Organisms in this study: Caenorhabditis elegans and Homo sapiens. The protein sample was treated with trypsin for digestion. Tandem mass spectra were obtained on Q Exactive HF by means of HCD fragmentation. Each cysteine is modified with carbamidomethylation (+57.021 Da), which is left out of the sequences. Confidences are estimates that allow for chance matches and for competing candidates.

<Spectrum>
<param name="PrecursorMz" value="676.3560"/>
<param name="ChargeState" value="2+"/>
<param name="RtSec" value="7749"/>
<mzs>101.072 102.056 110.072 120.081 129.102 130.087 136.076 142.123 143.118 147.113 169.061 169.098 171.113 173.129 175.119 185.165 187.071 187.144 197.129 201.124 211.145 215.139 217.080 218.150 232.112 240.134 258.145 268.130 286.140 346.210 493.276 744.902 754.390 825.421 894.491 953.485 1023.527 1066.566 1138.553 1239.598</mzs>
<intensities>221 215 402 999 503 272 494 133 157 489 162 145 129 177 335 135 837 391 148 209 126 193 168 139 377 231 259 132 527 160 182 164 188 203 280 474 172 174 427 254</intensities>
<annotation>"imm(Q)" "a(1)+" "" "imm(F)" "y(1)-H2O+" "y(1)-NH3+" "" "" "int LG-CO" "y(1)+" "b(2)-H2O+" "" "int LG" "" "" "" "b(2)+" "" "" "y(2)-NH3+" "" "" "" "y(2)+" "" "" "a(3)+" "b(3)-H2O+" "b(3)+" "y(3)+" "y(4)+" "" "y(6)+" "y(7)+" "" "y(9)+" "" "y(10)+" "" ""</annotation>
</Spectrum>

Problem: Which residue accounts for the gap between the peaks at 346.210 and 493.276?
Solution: The match is phenylalanine (F): gap 147.066, residue mass 147.068.

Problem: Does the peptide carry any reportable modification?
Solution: None.

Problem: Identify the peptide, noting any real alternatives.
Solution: EGVLGAANFFQAK
ID confidence: 99%

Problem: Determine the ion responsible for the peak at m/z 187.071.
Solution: It is b(2)+ at m/z 187.071: the first 2 residues (EG), charge 1+.